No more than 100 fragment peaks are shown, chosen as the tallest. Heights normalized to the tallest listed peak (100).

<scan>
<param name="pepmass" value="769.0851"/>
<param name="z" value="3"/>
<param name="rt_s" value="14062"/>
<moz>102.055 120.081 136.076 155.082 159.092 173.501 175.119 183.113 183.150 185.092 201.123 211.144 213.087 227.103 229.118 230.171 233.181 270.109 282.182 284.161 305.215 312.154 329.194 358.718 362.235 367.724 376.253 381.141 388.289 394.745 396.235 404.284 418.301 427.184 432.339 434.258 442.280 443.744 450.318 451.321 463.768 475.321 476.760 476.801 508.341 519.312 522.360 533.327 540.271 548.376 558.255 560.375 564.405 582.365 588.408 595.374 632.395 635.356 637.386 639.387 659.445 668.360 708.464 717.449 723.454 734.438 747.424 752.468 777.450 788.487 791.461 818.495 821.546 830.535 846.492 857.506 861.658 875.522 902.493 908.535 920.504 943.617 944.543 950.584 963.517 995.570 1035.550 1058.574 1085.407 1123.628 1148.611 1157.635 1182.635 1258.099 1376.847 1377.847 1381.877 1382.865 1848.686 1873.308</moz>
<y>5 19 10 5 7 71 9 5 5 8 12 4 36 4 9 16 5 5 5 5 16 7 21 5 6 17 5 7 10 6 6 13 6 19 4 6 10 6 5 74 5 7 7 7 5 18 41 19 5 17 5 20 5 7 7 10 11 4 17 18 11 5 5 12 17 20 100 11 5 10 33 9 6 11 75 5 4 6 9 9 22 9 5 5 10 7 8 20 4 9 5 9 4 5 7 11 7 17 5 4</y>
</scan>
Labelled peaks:
- y1, 175.119
- y3, 329.194
- y4, 442.280
- y7, 723.454
- y7^2, 362.235
- y9, 908.535
- y10, 995.570
- y12, 1123.628
- b1, 418.301
- b3, 560.375
- b4, 659.445
- b5, 788.487
- b6, 875.522
- b7, 1035.550
- b6-18, 857.506
- E immonium, 102.055
- F immonium, 120.081
- tag ion, 305.215
Match: [TMTpro]-IAAVESC[Carbamidomethyl]FGASGQPLALPGR
Match confidence: probable, 90%
Modified residues: a TMTpro tag on the N-terminus and carbamidomethylation on C7
Bond coverage: 13 of 19
Protein match: Pleckstrin homology domain-containing family F member 1 (Plekhf1, Q3TB82)
Protein positions: 15-34
Precursor neutral mass: 2304.233 Da
Probably mixed in: [TMTpro]-VDIDVPDVNIEGPDAK[TMTpro]/3 at m/z 768.76, with y1 451.321, b2 519.312, y2 522.360, b3 632.395, y3 637.386, y4 734.438, b4 747.424, y5 791.461, b5 846.492, y6 920.504, b7 1058.574, b8 1157.635

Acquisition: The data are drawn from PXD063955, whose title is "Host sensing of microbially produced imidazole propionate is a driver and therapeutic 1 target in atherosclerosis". Derived from Mus musculus. Enzyme: trypsin. The instrument was Orbitrap Fusion, and the fragmentation method was HCD.